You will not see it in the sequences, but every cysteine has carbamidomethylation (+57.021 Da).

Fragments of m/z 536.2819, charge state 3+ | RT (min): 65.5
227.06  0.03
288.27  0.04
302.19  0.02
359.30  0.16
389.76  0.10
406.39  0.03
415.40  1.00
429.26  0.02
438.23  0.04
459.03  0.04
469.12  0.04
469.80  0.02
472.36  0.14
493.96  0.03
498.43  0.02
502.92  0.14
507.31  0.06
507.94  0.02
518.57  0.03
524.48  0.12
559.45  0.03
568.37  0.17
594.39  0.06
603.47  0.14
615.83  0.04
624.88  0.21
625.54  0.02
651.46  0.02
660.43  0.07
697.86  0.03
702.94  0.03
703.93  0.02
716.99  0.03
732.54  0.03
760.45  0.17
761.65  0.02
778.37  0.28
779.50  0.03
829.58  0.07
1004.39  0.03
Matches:
1) VDHIEPSPEMLALR: very high
Mods: none | Formula: C70H115N19O22S | Monoisotopic mass: 1605.8185 Da | Backbone bonds with an ion: 8 of 13 | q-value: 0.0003 | Protein: Cytochrome P450 (GGE66_006429, A0A7X0DW49) | Position in protein: 14-27 | Species: Rhizobium leguminosarum | Precursor neutral mass: 1605.824 Da
Peak annotations: 288.27 -> y2, 359.30 -> y3, 472.36 -> y4, 603.47 -> y5, 732.54 -> y6, 829.58 -> y7, 415.40 -> y7²⁺, 507.31 -> y9²⁺, 594.39 -> b5, 778.37 -> b7, 389.76 -> b7²⁺, 438.23 -> b8²⁺, 502.92 -> b9²⁺, 568.37 -> b10²⁺, 624.88 -> b11²⁺, 660.43 -> b12²⁺, 716.99 -> b13²⁺, 406.39 -> y7-H2O²⁺, 760.45 -> b7-H2O, 493.96 -> b9-H2O²⁺, 559.45 -> b10-H2O²⁺, 615.83 -> b11-H2O²⁺, 651.46 -> b12-H2O²⁺, 761.65 -> b7-H2O+i, 779.50 -> b7+i

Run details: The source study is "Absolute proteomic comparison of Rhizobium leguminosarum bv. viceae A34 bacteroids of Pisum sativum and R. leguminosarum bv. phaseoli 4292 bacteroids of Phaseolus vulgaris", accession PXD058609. Recorded for this sample: material: root nodule bacteroids. Enzymatic digestion was performed using trypsin. Instrument used: LTQ Orbitrap. Fragmentation used: CID. MS2 resolution: low (0.5 m/z tolerance).